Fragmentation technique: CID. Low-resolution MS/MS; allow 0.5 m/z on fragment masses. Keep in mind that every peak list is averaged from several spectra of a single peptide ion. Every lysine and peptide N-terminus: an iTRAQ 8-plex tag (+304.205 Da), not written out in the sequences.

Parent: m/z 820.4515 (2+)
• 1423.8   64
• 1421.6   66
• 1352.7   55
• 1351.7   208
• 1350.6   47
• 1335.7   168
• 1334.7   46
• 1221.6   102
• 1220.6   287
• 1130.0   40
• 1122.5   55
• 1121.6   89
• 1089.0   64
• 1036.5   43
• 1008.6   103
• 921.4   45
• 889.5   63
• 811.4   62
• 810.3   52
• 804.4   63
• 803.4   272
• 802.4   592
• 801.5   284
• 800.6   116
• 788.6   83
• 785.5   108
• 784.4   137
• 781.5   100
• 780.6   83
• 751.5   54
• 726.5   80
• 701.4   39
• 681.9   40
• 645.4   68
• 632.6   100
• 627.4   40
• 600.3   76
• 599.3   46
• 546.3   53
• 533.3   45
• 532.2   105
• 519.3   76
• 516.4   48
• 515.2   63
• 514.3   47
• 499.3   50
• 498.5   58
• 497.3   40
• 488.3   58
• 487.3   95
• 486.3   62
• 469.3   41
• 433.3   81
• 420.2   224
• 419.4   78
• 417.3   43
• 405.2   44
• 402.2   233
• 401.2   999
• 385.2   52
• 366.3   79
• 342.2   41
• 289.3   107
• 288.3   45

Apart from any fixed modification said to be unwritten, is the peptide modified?
No, nothing to report.

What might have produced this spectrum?
DVLSVAFSLDNR [0.98]

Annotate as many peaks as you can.
289.3 y2 | 420.2 b1 | 519.3 b2 | 632.6 b3 | 701.4 b4-H2O | 751.5 y6 | 800.6 b5-H2O | 801.5 b5-NH3 | 811.4 precursor-H2O++ | 889.5 b6 | 921.4 y8 | 1008.6 y9 | 1036.5 b7 | 1121.6 y10 | 1122.5 y10 isotope | 1220.6 y11 | 1221.6 y11 isotope | 1351.7 b10 | 1352.7 b10 isotope

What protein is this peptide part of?
Small ribosomal subunit protein RACK1z (RACK1A, O24456), residues 107 to 118.

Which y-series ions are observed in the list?
y2, y6, y8, y9, y10 and y11.

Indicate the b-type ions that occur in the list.
b1, b2, b3, b6, b7 and b10.

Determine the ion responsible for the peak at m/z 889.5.
m/z 889.5 is b6: the first 6 residues (DVLSVA), charge 1+.